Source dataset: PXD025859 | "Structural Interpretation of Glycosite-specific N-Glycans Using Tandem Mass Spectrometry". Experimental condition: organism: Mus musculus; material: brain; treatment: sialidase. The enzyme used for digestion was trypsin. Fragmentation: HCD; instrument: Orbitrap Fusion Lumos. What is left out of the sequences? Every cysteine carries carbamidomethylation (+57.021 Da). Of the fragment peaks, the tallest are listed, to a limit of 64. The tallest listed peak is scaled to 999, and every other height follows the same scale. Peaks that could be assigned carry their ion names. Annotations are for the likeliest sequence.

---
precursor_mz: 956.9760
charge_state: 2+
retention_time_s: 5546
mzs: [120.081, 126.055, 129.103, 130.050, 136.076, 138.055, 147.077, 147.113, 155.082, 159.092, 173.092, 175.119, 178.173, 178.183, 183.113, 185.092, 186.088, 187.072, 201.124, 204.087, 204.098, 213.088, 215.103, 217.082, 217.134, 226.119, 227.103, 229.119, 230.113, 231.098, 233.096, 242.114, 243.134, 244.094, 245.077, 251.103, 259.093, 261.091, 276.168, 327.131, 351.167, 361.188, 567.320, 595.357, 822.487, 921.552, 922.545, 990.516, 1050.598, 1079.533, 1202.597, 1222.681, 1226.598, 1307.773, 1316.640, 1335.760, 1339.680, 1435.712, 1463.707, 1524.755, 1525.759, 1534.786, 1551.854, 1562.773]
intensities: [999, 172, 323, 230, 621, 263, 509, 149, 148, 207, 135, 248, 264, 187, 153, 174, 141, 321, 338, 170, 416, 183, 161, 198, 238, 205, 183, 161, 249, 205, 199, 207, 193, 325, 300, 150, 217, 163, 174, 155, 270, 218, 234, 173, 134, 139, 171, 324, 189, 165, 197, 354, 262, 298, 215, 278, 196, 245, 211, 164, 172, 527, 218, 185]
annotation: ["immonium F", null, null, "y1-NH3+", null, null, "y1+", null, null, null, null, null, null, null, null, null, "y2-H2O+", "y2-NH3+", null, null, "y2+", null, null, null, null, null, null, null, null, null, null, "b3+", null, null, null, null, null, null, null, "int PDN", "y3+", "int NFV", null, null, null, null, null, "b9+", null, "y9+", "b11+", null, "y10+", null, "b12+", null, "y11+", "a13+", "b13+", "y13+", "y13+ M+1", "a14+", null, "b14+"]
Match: SGPFGQIFRPDNFVFGQ (prob. 0.99)
PTMs: none | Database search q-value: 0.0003 | Neutral mass: 1911.937 Da | Peptide ends: one end was not made by the enzyme